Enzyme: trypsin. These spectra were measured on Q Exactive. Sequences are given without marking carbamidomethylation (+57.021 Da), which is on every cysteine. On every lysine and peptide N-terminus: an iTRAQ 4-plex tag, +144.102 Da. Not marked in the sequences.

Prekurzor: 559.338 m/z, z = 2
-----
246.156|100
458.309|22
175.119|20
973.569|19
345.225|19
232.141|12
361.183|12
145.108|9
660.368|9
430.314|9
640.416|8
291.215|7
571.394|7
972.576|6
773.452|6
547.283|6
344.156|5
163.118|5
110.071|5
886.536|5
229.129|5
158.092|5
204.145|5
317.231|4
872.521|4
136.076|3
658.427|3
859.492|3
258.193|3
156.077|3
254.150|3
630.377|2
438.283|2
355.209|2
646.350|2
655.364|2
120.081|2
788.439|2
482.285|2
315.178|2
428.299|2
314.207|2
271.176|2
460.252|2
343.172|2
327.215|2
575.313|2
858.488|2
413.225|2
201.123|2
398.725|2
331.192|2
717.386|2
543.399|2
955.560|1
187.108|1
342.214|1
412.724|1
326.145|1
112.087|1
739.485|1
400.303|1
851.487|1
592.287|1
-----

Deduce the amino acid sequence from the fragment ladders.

In neutral form, the 2+ precursor at m/z 559.338 has a mass of 1116.661 Da.

y series, C-terminal end first, starting from the mass of water plus a proton (19.018):
y1 175.119: +156.101 = R
y2 246.156: +71.037 = A
y3 361.183: +115.027 = a gap consistent with D
y4 460.252: +99.069 = V
y5 547.283: +87.031 = S
y6 660.368: +113.085 = L/I
y7 773.452: +113.084 = L/I
y8 886.536: +113.084 = L/I
MH+ exceeds the last y ion by 231.13, corresponding to S with the terminal +144.10

b series, N-terminal residue first, counted from a proton (1.007):
b1 232.141: +231.134 = S with the terminal +144.10
b2 345.225: +113.084 = L/I
b3 458.309: +113.084 = L/I
b4 571.394: +113.085 = L/I
b5 658.427: +87.033 = S
b7 872.521: +214.094 = a gap that may be D + V (this step gives no order)
MH+ less water exceeds the last b ion by 227.14, corresponding to a gap that may be A + R, or L/I + N, or Q + V (this step gives no order)

The steps fix SLLLSV<gap 115.027>AR, where a mass stands for residues that they leave open. Leu and Ile weigh the same, so both are written L.

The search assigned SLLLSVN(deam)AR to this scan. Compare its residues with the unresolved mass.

Gap 115.027 -> N(deam) (115.027)
The peptide's calculated mass is 1116.662 Da.

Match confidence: confident
Fragment matches: 246.156: y2 | 458.309: b3 | 175.119: y1 | 345.225: b2 | 232.141: b1 | 361.183: y3 | 145.108: tag ion | 660.368: y6 | 430.314: a3 | 640.416: b5-H2O | 571.394: b4 | 773.452: y7 | 547.283: y5 | 344.156: y3-NH3 | 886.536: y8 | 229.129: y2-NH3 | 158.092: y1-NH3 | 204.145: a1 | 317.231: a2 | 872.521: b7 | 658.427: b5 | 314.207: internal LLS | 460.252: y4 | 343.172: y3-H2O | 327.215: b2-H2O | 201.123: internal LS | 543.399: a4 | 187.108: internal SV | 112.087: imm. R-NH3 | 739.485: b6-H2O